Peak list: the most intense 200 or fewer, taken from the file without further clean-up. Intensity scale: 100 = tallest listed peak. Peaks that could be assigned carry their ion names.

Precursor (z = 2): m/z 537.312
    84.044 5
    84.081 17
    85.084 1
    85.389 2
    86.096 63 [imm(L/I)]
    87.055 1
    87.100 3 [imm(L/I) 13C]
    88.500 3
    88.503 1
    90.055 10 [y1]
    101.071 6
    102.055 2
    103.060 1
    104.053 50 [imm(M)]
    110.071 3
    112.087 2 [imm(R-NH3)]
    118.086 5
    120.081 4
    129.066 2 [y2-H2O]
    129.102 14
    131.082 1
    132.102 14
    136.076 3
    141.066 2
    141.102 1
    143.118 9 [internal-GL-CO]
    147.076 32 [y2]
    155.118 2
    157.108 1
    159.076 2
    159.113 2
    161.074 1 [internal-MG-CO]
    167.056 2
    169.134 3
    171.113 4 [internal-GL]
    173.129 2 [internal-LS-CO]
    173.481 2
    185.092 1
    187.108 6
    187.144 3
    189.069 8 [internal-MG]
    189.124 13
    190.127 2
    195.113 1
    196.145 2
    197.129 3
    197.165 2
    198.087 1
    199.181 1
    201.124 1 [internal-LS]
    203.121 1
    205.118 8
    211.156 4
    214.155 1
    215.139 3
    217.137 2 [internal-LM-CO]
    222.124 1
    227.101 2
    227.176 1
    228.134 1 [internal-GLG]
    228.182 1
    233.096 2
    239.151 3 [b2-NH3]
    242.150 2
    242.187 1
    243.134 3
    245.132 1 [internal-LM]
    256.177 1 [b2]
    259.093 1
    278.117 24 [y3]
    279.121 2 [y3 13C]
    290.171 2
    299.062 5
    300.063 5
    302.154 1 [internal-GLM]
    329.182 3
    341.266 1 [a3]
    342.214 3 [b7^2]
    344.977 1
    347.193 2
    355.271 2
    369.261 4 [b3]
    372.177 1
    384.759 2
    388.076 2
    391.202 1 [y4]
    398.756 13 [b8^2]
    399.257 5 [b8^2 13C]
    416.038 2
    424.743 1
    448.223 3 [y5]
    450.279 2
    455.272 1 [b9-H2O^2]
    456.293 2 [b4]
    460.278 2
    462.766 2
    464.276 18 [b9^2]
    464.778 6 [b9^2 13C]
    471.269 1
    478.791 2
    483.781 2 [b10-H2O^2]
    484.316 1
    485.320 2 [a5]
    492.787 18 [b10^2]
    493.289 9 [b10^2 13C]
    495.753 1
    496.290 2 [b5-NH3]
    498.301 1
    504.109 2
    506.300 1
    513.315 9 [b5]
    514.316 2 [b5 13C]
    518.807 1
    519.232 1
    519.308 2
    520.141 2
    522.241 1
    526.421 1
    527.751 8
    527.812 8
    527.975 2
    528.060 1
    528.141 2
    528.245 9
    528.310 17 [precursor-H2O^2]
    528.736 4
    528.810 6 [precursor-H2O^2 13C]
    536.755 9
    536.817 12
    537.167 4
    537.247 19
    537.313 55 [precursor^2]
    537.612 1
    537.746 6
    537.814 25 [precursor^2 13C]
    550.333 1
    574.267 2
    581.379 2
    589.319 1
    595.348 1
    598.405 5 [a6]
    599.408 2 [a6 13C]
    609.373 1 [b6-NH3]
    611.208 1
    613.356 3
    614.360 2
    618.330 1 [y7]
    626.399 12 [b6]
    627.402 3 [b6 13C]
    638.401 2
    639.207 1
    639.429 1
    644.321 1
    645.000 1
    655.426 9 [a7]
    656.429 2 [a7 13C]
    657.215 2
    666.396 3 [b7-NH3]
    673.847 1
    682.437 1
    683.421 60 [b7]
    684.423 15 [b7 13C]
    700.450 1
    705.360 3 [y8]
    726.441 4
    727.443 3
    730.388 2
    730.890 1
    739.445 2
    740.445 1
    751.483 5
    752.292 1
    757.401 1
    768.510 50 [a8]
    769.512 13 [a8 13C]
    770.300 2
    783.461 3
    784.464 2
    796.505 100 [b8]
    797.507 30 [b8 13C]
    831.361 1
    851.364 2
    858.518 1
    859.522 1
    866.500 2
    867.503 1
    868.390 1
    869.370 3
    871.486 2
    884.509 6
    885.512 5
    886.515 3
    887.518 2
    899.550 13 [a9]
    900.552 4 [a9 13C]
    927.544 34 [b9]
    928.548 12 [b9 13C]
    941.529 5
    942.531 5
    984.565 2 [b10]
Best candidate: RVLSGLGLMGA
Reliability: 99%
Other possibilities: none
Formula: C46H84N14O13S
Theoretical neutral mass: 1072.6063 Da
Matched intensity: 67%
Bond coverage: 9 of 10
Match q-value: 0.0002
Protein: Distal membrane-arm assembly complex protein 1 (DMAC1, Q96GE9)
Species: Homo sapiens
Residues whose order the peaks leave open: R1-V2
Further peaks fit a co-eluting peptide: KLLEELGTGL (2+), giving 132.102 [y1]; 189.124 [y2]; 242.187 [b2]; 290.171 [y3]; 347.193 [y4]; 355.271 [b3]; 460.278 [y5]; 484.316 [b4]; 589.319 [y6]; 613.356 [b5]; 726.441 [b6]; 783.461 [b7]; 884.509 [b8]; 941.529 [b9]

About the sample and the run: Organism(s): Homo sapiens. Recorded for this sample: run type: fraction series; strain: SK-N-MC expressing HLA-A*02:01; material: cells; health: Ewing sarcoma; treatment: interferon gamma; dose: 100 IU/mL; time: 24 h; extract: HLA class I peptides (bb7.2 immunoprecipitation); fraction: 5. The workflow contained no protease digestion step. MS/MS on Orbitrap Fusion, fragmentation by HCD.